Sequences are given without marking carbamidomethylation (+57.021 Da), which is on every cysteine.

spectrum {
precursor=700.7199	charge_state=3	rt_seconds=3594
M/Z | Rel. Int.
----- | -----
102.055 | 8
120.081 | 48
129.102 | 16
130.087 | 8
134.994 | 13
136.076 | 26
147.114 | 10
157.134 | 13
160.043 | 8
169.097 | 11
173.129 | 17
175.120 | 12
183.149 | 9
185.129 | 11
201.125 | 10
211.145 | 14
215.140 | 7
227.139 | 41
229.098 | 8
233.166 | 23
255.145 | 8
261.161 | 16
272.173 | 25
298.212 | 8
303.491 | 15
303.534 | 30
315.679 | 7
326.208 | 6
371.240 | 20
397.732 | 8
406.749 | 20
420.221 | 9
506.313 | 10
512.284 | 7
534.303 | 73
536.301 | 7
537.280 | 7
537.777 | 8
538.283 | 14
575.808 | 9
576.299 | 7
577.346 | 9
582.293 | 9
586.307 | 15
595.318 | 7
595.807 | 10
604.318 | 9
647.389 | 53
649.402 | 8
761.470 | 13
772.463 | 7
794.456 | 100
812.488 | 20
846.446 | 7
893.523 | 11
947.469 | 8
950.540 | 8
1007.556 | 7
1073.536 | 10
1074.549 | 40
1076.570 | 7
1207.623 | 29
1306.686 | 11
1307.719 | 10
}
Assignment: LAALHAALW[+31.9898]NGGVFLYVPR
Probability correct: 85%
Other contenders: something unlisted 15%
Calculated mass: 2099.1316 Da | Error: +3.0 ppm | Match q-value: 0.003 | From protein: Fe-S cluster assembly protein SufD (sufD, A0ABT6TEN9) | Protein positions: 142-160 | Precursor neutral mass: 2099.138 Da | Order not shown by the fragments: L1-A2, A3-H5, A7-L8, W9-N10
Annotated peaks: 120.081 [Imm-F], 136.076 [Imm-Y], 157.134 [a2], 175.120 [y1], 185.129 [b2], 233.166 [internal FL-CO], 255.145 [y2-NH3], 261.161 [internal FL], 272.173 [y2], 315.679 [y5-NH3²⁺], 371.240 [y3], 397.732 [y6²⁺], 506.313 [b5], 534.303 [y4], 538.283 [b10-H2O²⁺], 575.808 [b11²⁺], 577.346 [b6], 595.318 [b12-H2O²⁺], 595.807 [b12-NH3²⁺], 604.318 [b12²⁺], 647.389 [y5], 761.470 [b8], 794.456 [y6], 893.523 [y7], 950.540 [y8], 1007.556 [y9], 1076.570 [b10-NH3], 1207.623 [b12], 1306.686 [b13]

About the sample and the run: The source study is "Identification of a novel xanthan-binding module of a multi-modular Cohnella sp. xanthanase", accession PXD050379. The sample material stems from Cohnella sp. Sample conditions: strain: 56 VKM B-36720; genome: JAZDQE000000000; material: culture supernatant (secretome); extract: in-gel tryptic digest. The peptides result from digestion with trypsin. Instrument: Q Exactive HF; fragmentation: HCD.